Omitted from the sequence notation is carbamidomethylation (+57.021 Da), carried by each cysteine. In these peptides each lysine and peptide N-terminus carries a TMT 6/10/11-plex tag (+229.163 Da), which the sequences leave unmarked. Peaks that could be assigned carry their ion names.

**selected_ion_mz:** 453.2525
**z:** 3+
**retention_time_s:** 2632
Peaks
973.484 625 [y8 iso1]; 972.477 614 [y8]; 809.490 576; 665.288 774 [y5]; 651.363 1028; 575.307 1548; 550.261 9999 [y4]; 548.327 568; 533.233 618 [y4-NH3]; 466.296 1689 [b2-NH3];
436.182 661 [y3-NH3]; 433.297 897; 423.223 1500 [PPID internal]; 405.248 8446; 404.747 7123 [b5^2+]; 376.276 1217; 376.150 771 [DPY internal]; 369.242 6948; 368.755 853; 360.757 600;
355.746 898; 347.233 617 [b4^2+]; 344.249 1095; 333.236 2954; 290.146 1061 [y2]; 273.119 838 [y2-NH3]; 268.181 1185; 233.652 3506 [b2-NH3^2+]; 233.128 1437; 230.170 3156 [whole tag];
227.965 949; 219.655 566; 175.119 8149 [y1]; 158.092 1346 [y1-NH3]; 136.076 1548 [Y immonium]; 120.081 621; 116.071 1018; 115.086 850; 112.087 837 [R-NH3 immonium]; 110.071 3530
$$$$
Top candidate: RPPIDPYDR, probability 0.99
Modifications: only the fixed ones
Elemental formula: C58[13C]4H97N16[15N]O17
Theoretical neutral mass: 1356.7353 Da
Error: +0.3 ppm
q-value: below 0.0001
Protein match: RNA-binding protein spenito (nito, Q7KMJ6)
Position in protein: 215-223
Organism: Drosophila melanogaster

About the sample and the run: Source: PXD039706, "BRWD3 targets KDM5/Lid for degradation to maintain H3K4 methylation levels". The biological material was derived from Drosophila melanogaster. Experimental condition: material: embryos; time: 18-24 h after egg laying; extract: anti-HA immunoprecipitation; mixed conditions: BRWD3-HA IP and Oregon-R control IP, 3 replicates each. The proteins were cleaved with trypsin. Peptides were fragmented with HCD and the spectra were recorded on Orbitrap Fusion.